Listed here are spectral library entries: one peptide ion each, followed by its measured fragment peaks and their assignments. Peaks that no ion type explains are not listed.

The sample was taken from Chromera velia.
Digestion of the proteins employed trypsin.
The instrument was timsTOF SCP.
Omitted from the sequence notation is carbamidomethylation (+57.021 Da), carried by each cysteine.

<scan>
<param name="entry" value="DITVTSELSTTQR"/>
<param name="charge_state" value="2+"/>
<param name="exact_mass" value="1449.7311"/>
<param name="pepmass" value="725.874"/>
<mz>201.124 229.116 312.154 330.169 404.223 411.222 505.276 512.267 530.284 592.307 599.301 602.811 611.824 705.385 834.427 921.459 1022.521</mz>
<rel_int>2436 756 7045 3086 1200 9999 2436 2822 2353 3420 1236 1465 744 792 1644 1296 2173</rel_int>
<annotation>"a2" "b2" "b3-H2O" "b3" "y3" "b4-H2O" "y4" "b5-H2O" "b5" "y5" "b6-H2O" "y11-H2O 2+" "y11 2+" "y6" "y7" "y8" "y9"</annotation>
</scan>
Estimated confidence: 99%

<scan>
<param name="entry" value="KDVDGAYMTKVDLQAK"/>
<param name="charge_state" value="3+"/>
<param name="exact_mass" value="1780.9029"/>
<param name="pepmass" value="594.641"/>
<mz>230.149 343.198 346.206 456.246 458.222 459.291 517.293 574.315 586.289 588.959 662.316 673.383 720.366 749.352 769.889 880.384 902.539</mz>
<rel_int>5032 3355 3830 5032 2437 2658 2913 9999 4399 3734 4082 6646 5222 3481 3956 3640 3259</rel_int>
<annotation>"y4 2+" "b3" "y3" "int VDLQ" "b4" "y4" "y9 2+" "y5" "b6" "parent-NH3 3+" "b12 2+" "y6" "y13 2+" "b7" "y14 2+" "b8" "y8"</annotation>
</scan>
Estimated confidence: 99%